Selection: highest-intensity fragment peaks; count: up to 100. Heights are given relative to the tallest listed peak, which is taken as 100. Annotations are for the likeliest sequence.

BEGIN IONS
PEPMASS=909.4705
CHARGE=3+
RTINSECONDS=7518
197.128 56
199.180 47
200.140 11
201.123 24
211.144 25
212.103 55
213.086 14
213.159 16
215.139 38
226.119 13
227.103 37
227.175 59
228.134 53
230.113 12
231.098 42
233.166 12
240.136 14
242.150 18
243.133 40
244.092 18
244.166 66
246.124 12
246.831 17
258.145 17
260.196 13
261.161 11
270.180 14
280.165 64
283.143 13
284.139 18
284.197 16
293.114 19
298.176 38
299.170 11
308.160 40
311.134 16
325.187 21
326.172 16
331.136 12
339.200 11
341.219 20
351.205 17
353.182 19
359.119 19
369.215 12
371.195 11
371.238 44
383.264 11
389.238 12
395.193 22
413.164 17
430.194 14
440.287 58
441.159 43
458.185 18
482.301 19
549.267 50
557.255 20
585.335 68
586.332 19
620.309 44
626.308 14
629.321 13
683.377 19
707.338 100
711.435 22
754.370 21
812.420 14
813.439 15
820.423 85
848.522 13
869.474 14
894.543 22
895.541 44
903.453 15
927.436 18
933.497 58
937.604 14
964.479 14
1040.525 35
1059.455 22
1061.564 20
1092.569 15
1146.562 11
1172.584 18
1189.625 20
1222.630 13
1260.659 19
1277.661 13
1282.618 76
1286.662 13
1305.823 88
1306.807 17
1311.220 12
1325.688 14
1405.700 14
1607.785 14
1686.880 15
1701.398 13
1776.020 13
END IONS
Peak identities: 707.338 [y6], 820.423 [y7], 280.165 [internal-PVT-H2O], 933.497 [y8], 440.287 [internal-VVQL], 549.267 [y4], 620.309 [y5], 441.159 [b4-NH3], 298.176 [internal-PVT], 1040.525 [b9], 1189.625 [y10], 557.255 [b5], 1061.564 [y9], 341.219 [internal-VQL], 359.119 [b3], 1260.659 [y11], 353.182 [internal-QLE-H2O], 927.436 [b8], 458.185 [b4], 1172.584 [y10-NH3], 244.092 [b2], 258.145 [y2-H2O], 903.453 [parent-H2O+++], 1686.880 [y15], 626.308 [internal-PVTEAQ], 430.194 [a4], 389.238 [y3], 371.195 [internal-QLE]
Ranked matches:
1) QDDVVQLELPVTEAQQLLSAC(+57.02)LEK, probability 98%
Modified residues: carbamidomethylation on C21
Elemental formula: C117H196N30O42S
Calculated mass: 2725.3844 Da
Mass error: +1.9 ppm
Share of listed intensity explained: 34%
Bonds covered: 15 of 23
Source protein: Dual E2 ubiquitin-conjugating enzyme/E3 ubiquitin-protein ligase BIRC6 (BIRC6, Q9NR09)
Protein's organism: Homo sapiens
Neutral mass: 2725.390 Da
Order taken from the database: Q1-D2, Q6-E8, P10-E13, L22-K24

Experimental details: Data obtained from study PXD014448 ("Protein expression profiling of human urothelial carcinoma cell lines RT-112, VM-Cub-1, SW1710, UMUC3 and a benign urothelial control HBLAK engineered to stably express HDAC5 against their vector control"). Source organism: Homo sapiens. The digest was prepared with trypsin. MS instrument: Q Exactive | fragmentation: HCD.